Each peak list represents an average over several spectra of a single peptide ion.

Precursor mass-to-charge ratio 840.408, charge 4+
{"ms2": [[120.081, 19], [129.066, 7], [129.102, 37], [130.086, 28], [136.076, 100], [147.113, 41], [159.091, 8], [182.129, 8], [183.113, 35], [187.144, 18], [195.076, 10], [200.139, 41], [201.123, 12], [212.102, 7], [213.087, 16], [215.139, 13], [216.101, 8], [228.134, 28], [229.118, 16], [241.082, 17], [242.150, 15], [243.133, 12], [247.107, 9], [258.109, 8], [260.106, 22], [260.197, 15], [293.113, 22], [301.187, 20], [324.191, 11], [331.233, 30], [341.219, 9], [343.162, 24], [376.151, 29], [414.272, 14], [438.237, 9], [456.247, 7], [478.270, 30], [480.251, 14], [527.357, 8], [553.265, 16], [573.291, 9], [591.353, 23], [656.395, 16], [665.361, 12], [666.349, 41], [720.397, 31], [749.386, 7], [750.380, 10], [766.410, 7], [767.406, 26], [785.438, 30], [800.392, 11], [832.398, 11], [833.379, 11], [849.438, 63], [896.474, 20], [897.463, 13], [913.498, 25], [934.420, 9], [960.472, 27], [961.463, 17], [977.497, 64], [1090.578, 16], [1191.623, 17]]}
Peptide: QVLDNLTMEKSDLEMQYETLQEELM[Oxidation]ALK - 90%
Mods: oxidation on M25
Elemental formula: C143H236N34O52S3
Theoretical neutral mass: 3357.6030 Da
Bond coverage: 13 of 27
Taxon: Homo sapiens
Order taken from the database: Q1-V2, N5-E18
Peak identities: Imm-Y = 136.076, y8 = 977.497, y7 = 849.438, a2 = 200.139, b6-NH3 = 666.349, y1 = 147.113, y1-H2O = 129.102, y6 = 720.397, y4 = 478.270, y3 = 331.233, y7-CH4SO = 785.438, b2 = 228.134, y1-NH3 = 130.086, y8-NH3 = 960.472, y8-CH4SO = 913.498, internal LDN = 343.162, y5 = 591.353, internal YE = 293.113, internal MQ = 260.106, internal LT-CO = 187.144, y8-NH3 isotope = 961.463, y10 = 1191.623, internal LD = 229.118, y9 = 1090.578, y6-CH4SO = 656.395, b5-NH3 = 553.265, y2 = 260.197, internal LQ = 242.150, y4-CH4SO = 414.272, y8-H2O 2+ = 480.251, internal LT = 215.139, internal LE = 243.133, internal LD-CO = 201.123, b6-H2O = 665.361, b3-NH3 = 324.191, b3 = 341.219, b4-H2O = 438.237, internal QE = 258.109, y5-CH4SO = 527.357, b4 = 456.247, b7-H2O = 766.410

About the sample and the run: The material is from Homo sapiens. Fragmentation was done with HCD.